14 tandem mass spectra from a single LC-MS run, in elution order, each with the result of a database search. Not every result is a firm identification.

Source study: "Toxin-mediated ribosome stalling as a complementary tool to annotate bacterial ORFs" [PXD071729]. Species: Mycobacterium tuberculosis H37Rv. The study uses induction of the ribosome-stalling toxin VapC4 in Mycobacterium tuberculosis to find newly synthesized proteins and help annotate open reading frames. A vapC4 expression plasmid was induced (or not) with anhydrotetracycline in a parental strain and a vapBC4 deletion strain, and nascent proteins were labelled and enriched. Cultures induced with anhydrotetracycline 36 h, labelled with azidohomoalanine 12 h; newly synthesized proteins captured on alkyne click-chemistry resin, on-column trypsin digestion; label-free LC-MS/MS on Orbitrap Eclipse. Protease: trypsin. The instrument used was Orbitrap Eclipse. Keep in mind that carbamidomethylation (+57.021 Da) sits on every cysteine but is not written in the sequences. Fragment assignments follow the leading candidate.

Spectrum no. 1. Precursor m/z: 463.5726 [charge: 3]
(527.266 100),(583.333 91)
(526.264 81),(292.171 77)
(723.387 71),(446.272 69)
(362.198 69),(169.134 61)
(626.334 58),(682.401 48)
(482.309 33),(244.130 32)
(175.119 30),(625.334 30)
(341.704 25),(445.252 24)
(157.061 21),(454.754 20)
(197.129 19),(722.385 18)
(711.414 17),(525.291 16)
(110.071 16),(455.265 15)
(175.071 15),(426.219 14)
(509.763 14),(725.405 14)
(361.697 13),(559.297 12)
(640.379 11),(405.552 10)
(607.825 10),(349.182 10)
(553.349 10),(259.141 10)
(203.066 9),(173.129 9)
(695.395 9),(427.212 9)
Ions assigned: 244.130 a_3; 175.119 y_1; 157.061 b_2-H2O; 110.071 imm H; 175.071 b_2; 509.763 y_9^2; 559.297 y_10^2; 405.552 y_11^3; 607.825 y_11^2; 695.395 y_6
Proposed peptide: SSPVADHAQALHR, 0.90
Precursor error: +0.2 ppm; Protein: Acetate kinase (ackA, P9WQH1); Protein's organism: Mycobacterium tuberculosis; Stretches of unproven order: A5-H7, A8-H12
Apparently also in the isolation window: QSASAPPLR, charge 2, m/z 463.76; its peaks: 482.309 y_4; 553.349 y_5; 640.379 y_6; 711.414 y_7

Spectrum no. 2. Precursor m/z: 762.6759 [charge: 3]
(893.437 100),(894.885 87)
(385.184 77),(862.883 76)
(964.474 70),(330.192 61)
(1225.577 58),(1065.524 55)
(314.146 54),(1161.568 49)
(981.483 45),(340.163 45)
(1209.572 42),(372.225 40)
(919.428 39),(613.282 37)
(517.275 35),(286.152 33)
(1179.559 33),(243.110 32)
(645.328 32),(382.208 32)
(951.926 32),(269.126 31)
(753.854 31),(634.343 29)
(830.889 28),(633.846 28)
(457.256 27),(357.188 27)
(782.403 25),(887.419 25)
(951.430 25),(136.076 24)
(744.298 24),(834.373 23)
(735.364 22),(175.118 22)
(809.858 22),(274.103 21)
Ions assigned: 894.885 y_20^2; 385.184 b_6; 862.883 y_20-CH4SO^2; 964.474 y_11-NH3; 1225.577 y_13; 314.146 b_5; 981.483 y_11; 919.428 y_21-CH4SO^2; 613.282 y_13^2; 517.275 y_6; 286.152 a_5; 243.110 b_4; 645.328 y_7; 951.926 y_21^2 iso1; 357.188 a_6; 782.403 y_8; 951.430 y_21^2
Proposed peptide: AGGGAALGGGGM[Oxidation]GMPM[Oxidation]GAAHQGQGGAK, 0.50; else AGGGAALGGGGMGM[Oxidation]PM[Oxidation]GAAHQGQGGAK, 0.35
Localization is not certain.
Protein: ESX-1 secretion-associated protein EspB (espB, P9WJD9); Protein's organism: Mycobacterium tuberculosis

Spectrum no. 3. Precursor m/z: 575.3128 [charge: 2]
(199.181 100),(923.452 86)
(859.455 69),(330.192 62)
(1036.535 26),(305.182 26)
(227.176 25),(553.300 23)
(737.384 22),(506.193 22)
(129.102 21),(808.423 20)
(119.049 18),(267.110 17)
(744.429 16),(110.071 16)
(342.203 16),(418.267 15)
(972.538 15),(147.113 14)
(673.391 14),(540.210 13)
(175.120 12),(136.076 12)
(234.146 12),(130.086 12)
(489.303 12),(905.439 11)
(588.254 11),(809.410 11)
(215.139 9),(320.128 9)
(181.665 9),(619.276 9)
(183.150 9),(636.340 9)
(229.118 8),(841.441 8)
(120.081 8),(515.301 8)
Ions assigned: 199.181 a_2; 923.452 y_9; 859.455 y_9-CH4SO; 1036.535 y_10; 305.182 y_3; 227.176 b_2; 737.384 y_7; 129.102 y_1-H2O; 808.423 y_8; 744.429 y_8-CH4SO; 342.203 b_3; 418.267 y_4; 972.538 y_10-CH4SO; 147.113 y_1; 673.391 y_7-CH4SO; 234.146 y_2; 130.086 y_1-NH3; 489.303 y_5; 905.439 y_9-H2O; 320.128 int. ATM[Oxidation]; 636.340 y_6; 229.118 int. LD
Proposed peptide: ILDATM[Oxidation]AIASK, 0.99
Precursor error: -0.1 ppm; Protein: HTH-type transcriptional repressor KstR (kstR, P96856); Protein's organism: Mycobacterium tuberculosis; Stretches of unproven order: none

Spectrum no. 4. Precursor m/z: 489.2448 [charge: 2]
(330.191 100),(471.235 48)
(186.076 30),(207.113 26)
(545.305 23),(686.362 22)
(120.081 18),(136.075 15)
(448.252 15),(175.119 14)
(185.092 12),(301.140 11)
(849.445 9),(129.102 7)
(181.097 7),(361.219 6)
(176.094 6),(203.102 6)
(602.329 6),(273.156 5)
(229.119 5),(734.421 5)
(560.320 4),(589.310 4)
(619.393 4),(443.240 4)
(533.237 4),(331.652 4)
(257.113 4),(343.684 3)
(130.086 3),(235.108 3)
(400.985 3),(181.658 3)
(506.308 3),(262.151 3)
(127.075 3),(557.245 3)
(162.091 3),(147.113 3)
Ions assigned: 686.362 y_5; 136.075 imm Y; 175.119 y_1; 589.310 y_4; 343.684 y_5^2; 557.245 b_4-H2O
Proposed peptide: YQPWLDR, 0.90
Precursor error: -1.7 ppm; Protein: Phosphate ABC transporter substrate-binding protein (Rv1680, O33182); Protein's organism: Mycobacterium tuberculosis; Stretches of unproven order: Y1-Q2, W4-D6
Apparently also in the isolation window: KDDIAFLR, charge 2, m/z 489.27; its peaks: 506.308 y_4; 619.393 y_5; 734.421 y_6; 849.445 y_7

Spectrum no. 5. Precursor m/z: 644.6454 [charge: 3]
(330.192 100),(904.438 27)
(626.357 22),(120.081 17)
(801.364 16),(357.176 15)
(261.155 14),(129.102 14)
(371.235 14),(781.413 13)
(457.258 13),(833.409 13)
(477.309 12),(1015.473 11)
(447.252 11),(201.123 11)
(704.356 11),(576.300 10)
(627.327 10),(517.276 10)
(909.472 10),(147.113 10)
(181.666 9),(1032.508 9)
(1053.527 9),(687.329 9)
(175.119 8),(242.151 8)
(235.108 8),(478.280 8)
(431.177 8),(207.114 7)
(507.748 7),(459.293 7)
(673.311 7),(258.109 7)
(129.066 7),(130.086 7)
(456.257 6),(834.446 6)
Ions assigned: 904.438 y_8; 801.364 b_7; 357.176 b_3; 261.155 y_2; 129.102 y_1-H2O; 833.409 y_7; 1015.473 y_9-NH3; 447.252 y_4; 704.356 y_6; 576.300 y_5; 147.113 y_1; 1032.508 y_9; 687.329 y_6-NH3; 242.151 b_2; 431.177 int. DLSD; 507.748 y_9-H2O^2; 130.086 y_1-NH3
Proposed peptide: LQDLSDEVQAEQESVNK, 0.99
Precursor error: +1.2 ppm; Protein: Peptidoglycan endopeptidase RipA (ripA, O53168); Protein's organism: Mycobacterium tuberculosis; Stretches of unproven order: L1-Q2, L4-E7, S14-V15

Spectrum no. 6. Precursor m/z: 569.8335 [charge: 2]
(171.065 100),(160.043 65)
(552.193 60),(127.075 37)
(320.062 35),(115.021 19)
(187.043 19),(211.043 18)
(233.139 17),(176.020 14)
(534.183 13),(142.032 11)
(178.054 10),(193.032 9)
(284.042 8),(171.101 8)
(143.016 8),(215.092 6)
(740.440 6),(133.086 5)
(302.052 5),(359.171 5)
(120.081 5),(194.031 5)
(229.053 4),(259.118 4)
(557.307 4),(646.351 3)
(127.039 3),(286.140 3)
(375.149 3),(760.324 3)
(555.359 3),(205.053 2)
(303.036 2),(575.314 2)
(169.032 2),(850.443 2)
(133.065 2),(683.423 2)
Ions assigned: 740.440 y_8; 286.140 b_3; 555.359 y_5; 683.423 y_7
Proposed peptide: LGDLGGAPAVLR, 0.90
Precursor error: +1.6 ppm; Protein: Probable para-aminobenzoate synthase component I PABD (pabB, O05591); Protein's organism: Mycobacterium tuberculosis; Stretches of unproven order: L1-D3, G6-A7, P8-R12
Apparently also in the isolation window: TGHTTFDVGFANTAAAK, charge 3, m/z 570.28; its peaks: 575.314 y_6; 646.351 y_7; 760.324 b_7; 850.443 y_9

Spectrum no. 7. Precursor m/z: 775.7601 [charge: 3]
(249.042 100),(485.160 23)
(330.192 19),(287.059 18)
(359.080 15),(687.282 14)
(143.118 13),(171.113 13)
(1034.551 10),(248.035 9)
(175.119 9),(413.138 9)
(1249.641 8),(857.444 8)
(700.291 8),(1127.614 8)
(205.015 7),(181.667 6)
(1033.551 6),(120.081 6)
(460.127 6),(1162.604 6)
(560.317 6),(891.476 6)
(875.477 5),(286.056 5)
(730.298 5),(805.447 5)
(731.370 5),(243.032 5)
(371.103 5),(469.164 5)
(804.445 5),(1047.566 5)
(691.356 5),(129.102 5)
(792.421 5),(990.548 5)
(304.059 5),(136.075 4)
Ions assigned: 143.118 a_2; 171.113 b_2; 1127.614 y_11; 891.476 y_9; 129.102 y_1-H2O; 792.421 y_8; 990.548 y_10
Proposed peptide: VAVETLVTTGQVHVVGEVTTSAK, 0.60
Apparently also in the isolation window: GIMSGAGTALMGIGSAR, charge 2, m/z 775.40; its peaks: 175.119 y_1; 560.317 y_6; 691.356 y_7; 804.445 y_8; 875.477 y_9; 1033.551 y_11

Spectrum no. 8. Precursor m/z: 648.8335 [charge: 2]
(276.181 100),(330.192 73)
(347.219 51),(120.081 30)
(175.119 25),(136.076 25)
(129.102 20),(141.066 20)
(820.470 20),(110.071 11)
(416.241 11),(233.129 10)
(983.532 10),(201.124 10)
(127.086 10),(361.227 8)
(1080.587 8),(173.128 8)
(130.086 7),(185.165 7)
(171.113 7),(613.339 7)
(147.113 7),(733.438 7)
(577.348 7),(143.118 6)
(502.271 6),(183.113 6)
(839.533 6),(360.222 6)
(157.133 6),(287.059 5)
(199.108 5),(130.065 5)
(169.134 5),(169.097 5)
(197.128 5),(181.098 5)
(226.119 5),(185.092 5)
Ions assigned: 120.081 imm F; 175.119 y_1; 136.076 imm Y; 820.470 y_8; 983.532 y_9; 1080.587 y_10; 733.438 y_7; 577.348 y_5
Proposed peptide: DTPYSGVAAIFR, 0.99
Precursor error: +1.1 ppm; Protein: Probable UDP-glucose 4-epimerase GalE3 (Galactowaldenase) (UDP-galactose 4-epimerase) (Uridine diphosphate galactose 4-epimerase) (Uridine diphospho-galactose 4-epimerase) (galE3, L7N670); Protein's organism: Mycobacterium tuberculosis; Stretches of unproven order: D1-T2, G6-V7, A8-F11

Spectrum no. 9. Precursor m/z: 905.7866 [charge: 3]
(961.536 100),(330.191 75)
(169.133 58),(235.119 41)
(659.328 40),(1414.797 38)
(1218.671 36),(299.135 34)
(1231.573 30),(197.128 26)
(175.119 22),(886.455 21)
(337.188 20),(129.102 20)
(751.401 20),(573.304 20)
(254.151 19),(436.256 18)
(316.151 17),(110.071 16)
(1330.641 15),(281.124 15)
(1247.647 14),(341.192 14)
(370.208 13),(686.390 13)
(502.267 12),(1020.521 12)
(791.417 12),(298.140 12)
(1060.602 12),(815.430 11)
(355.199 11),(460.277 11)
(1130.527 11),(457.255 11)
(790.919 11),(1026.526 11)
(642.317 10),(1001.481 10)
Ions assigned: 659.328 y_5; 1231.573 y_10; 175.119 y_1; 886.455 y_7; 316.151 b_3; 110.071 imm H; 1330.641 y_11; 370.208 int. AQVA; 298.140 b_3-H2O; 1130.527 y_9; 1001.481 y_8
Proposed peptide: LSDVAQVAM[Oxidation]VQNLVTEDNLPSYHR, 0.90
Precursor error: +1.7 ppm; Protein: Putative acyl-[acyl-carrier-protein] desaturase DesA1 (desA1, P9WNZ7); Protein's organism: Mycobacterium tuberculosis; Stretches of unproven order: L1-D3, V4-L13, N18-L19, P20-H23
Apparently also in the isolation window: NSPVPVGTVPIYQALEK, charge 2, m/z 906.50; its peaks: 299.135 b_3; 460.277 y_4; 751.401 y_6; 961.536 y_8; 1060.602 y_9; 1218.671 y_11; 1414.797 y_13

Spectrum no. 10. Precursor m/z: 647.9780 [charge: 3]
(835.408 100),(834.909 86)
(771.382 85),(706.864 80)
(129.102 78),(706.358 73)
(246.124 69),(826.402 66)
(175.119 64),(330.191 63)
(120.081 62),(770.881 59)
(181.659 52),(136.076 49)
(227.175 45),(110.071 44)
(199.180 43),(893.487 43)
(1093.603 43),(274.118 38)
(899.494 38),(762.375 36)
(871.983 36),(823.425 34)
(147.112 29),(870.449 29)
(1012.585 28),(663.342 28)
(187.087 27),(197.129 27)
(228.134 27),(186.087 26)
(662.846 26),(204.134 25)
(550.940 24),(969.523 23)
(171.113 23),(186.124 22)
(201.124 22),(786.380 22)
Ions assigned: 835.408 y_15^2 iso1; 834.909 y_15^2; 771.382 y_14^2 iso1; 706.864 y_13^2 iso1; 706.358 y_13^2; 246.124 a_2; 826.402 y_15-NH3^2; 175.119 y_1; 120.081 imm F; 770.881 y_14^2; 274.118 b_2; 762.375 y_14-NH3^2; 663.342 y_12^2 iso1; 662.846 y_12^2
Proposed peptide: SWQESGFNVFSGGDLRR, 0.90
Precursor error: -0.4 ppm; Protein: ESX-5 secretion-associated protein EspG5 (espG5, O53943); Protein's organism: Mycobacterium tuberculosis; Stretches of unproven order: S1-W2, G6-R16

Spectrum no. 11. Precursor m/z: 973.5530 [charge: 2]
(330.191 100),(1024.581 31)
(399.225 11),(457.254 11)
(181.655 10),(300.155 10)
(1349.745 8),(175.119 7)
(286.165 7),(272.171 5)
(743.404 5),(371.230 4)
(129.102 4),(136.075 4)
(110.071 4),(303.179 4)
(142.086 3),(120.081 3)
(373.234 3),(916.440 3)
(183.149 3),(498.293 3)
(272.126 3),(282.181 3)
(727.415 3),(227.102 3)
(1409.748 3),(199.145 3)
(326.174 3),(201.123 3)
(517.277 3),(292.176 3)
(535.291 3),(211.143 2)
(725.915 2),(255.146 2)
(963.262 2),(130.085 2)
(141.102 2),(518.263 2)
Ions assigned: 1024.581 y_9; 399.225 b_4; 300.155 b_3; 1349.745 y_12; 175.119 y_1; 743.404 y_6; 371.230 a_4; 303.179 y_2; 498.293 b_5; 282.181 int. PAL; 326.174 int. PLD
Proposed peptide: ADLVVVPLDPALPITEQR, 0.90
Precursor error: +1.6 ppm; Protein: Probable fatty-acid-CoA ligase FadD7 (Fatty-acid-CoA synthetase) (Fatty-acid-CoA synthase) (fadD7, O07169); Protein's organism: Mycobacterium tuberculosis; Stretches of unproven order: A1-L3, P7-D9, P10-L12, P13-E16

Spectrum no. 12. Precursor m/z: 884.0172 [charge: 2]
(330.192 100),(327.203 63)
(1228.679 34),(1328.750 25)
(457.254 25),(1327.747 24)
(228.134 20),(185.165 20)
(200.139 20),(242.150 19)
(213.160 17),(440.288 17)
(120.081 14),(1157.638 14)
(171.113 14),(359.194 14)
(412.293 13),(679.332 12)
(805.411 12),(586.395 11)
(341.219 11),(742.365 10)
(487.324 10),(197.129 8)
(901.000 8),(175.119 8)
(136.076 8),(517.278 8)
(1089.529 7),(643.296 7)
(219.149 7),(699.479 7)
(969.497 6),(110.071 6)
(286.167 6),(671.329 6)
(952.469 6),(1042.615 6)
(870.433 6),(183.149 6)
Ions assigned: 327.203 b_3; 1228.679 y_11; 1328.750 y_12 iso1; 1327.747 y_12; 185.165 a_2; 213.160 b_2; 440.288 b_4; 1157.638 y_10; 412.293 a_4; 586.395 y_5; 341.219 int. LNI; 487.324 y_4; 699.479 y_6; 969.497 b_9; 952.469 b_9-NH3; 1042.615 y_9
Proposed peptide: VLNIVADDEVIVQIVK, 0.99
Precursor error: +0.5 ppm; Protein: Chorismate pyruvate-lyase (Rv2949c, P9WIC5); Protein's organism: Mycobacterium tuberculosis; Stretches of unproven order: V1-L2, D8-E9, Q13-K16

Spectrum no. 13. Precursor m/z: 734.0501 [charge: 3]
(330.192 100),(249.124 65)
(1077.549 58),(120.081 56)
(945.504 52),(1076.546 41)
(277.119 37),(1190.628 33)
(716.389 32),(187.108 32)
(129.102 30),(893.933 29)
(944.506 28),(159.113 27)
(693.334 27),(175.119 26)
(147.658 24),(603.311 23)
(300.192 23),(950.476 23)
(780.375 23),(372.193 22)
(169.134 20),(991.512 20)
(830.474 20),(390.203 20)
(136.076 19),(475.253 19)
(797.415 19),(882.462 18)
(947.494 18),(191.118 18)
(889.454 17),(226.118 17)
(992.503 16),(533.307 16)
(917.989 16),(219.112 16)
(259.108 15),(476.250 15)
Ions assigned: 120.081 imm F; 129.102 y_1-H2O; 991.512 y_18^2; 136.076 imm Y; 475.253 b_9^2; 797.415 y_14^2; 882.462 y_16^2; 191.118 a_2; 917.989 y_17^2; 219.112 b_2
Proposed peptide: AFFAAVVKDEADRLYAATNK, 0.90
Precursor error: -1.8 ppm; Protein: Probable transcriptional regulatory protein (Probably TetR-family) (Rv3295, P96900); Protein's organism: Mycobacterium tuberculosis; Stretches of unproven order: A1-F2, A5-V6, V7-D9, E10-K20
Apparently also in the isolation window: EFLMDLLQAEAGK, charge 2, m/z 732.87; its peaks: 277.119 b_2; 390.203 b_3; 603.311 y_6; 716.389 y_7; 944.506 y_9

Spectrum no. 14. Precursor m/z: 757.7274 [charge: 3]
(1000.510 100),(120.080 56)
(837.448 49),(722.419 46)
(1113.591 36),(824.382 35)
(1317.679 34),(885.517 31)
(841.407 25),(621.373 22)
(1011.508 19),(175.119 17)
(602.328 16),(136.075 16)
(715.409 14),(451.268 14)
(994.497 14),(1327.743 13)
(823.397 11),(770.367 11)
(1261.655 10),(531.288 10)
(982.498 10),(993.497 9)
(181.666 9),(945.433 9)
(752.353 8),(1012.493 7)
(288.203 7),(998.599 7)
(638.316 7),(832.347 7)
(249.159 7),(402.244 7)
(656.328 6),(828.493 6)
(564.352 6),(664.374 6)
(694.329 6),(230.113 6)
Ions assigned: 1000.510 y_8; 120.080 imm F; 837.448 y_7; 722.419 y_6; 1113.591 y_9; 824.382 b_8-NH3; 1317.679 y_11; 841.407 b_8; 621.373 y_5; 1011.508 b_10; 175.119 y_1; 136.075 imm Y; 451.268 y_3; 994.497 b_10-NH3; 823.397 b_8-H2O; 770.367 b_7; 982.498 y_8-H2O; 993.497 b_10-H2O; 752.353 b_7-H2O; 288.203 y_2; 638.316 b_6-H2O; 656.328 b_6; 564.352 y_4
Proposed peptide: QVELADNALGFLYDTGLYLR, 0.99
Precursor error: +0.9 ppm; Protein: ESX-3 secretion system protein EccA3 (eccA3, P9WPI3); Protein's organism: Mycobacterium tuberculosis; Stretches of unproven order: Q1-D6